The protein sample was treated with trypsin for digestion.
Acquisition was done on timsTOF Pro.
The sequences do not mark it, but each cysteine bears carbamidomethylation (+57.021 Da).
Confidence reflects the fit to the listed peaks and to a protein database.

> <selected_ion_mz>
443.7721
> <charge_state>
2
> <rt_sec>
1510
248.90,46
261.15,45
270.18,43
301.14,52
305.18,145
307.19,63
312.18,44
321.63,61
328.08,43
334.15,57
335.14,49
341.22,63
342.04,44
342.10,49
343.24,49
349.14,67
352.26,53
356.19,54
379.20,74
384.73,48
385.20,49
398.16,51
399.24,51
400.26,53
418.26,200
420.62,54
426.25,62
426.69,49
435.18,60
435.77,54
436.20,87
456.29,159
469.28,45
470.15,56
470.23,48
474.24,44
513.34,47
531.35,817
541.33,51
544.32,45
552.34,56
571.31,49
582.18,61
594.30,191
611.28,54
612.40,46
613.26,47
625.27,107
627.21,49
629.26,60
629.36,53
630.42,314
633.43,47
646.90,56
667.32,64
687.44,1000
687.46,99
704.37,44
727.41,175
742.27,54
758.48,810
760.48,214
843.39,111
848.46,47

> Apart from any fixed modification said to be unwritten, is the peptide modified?
None.

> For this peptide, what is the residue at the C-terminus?
That is lysine (K).

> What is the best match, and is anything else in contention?
- GAAGVLIGTK (very high, 99%)

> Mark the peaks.
305.18 [y(3)], 418.26 [y(4)], 531.35 [y(5)], 630.42 [y(6)], 687.44 [y(7)], 758.48 [y(8)], 356.19 [b(5)], 469.28 [b(6)], 400.26 [y(4)-H2O], 513.34 [y(5)-H2O], 612.40 [y(6)-H2O], 341.22 [internal AGVL]

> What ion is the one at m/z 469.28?
Ion b(6) is the peak at m/z 469.28: the first 6 residues (GAAGVL), charge 1+.

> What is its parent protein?
3-ketoacyl-CoA thiolase (CCNA_00075, A0A0H3C565), residues 261 to 270.

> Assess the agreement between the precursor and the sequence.
We calculate m/z 443.7715, so the error is +1.4 ppm.